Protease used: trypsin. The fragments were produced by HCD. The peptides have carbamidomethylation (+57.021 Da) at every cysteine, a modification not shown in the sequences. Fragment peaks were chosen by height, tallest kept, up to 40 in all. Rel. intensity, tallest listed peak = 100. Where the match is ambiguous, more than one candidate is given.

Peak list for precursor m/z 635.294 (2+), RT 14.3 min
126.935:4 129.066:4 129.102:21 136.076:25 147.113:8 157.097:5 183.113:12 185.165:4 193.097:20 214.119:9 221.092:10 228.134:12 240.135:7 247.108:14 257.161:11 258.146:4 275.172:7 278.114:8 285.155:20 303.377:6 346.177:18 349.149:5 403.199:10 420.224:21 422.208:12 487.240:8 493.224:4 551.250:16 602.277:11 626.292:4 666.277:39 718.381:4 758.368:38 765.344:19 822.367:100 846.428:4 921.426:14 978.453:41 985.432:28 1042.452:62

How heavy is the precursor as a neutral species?
From (m/z − 1.00728) × 2 we get 1268.573 Da.

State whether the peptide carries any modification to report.
Yes. Mods: oxidation on M10.

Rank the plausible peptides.
AGVGYGVDEM(+15.99)QK, probability 99%

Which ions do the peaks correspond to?
147.11 y1
275.17 y2
422.21 y3
551.25 y4
666.28 y5
765.34 y6
822.37 y7
985.43 y8
493.22 y8++
1042.45 y9
129.07 b2
228.13 b3
285.16 b4
129.10 y1-H2O
257.16 y2-H2O
258.15 y2-NH3
602.28 y5-CH4SO
758.37 y7-CH4SO
921.43 y8-CH4SO
978.45 y9-CH4SO
626.29 parent-H2O++
157.10 int. GV
193.10 int. GY-CO
214.12 int. GVG
221.09 int. GY
278.11 int. GYG
136.08 Y immonium

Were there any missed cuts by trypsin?
It has none.